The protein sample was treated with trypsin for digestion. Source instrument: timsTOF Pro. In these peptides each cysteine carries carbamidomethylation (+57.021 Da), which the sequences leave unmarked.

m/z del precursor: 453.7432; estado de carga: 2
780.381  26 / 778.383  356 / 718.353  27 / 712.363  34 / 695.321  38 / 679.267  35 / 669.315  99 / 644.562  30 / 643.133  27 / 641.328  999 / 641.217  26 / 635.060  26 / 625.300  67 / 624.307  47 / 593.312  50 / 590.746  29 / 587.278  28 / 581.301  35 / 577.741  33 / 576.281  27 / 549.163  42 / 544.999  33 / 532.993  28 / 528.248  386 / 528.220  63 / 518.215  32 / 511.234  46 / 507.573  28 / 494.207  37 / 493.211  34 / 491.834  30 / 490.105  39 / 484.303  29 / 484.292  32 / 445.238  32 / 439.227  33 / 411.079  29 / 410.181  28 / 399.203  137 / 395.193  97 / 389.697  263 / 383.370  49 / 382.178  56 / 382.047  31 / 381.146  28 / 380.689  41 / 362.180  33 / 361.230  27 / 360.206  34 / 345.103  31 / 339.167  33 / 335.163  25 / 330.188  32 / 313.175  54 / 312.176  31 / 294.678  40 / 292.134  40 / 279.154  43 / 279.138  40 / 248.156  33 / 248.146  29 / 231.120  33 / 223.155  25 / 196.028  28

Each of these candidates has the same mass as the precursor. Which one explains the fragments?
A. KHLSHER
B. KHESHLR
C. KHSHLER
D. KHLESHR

KHLESHR, choice D. Matches (b and y ions) = 4 for A, 3 for B, 3 for C and 6 for D.

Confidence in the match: 99%
Peak identities: 641.328 (y5), 528.248 (y4), 778.383 (y6), 389.697 (y6++), 399.203 (y3), 382.178 (y3-NH3), 624.307 (y5-NH3), 380.689 (y6-H2O++), 445.238 (precursor-NH3++), 312.176 (y2), 248.146 (b2-H2O), 361.230 (b3-H2O)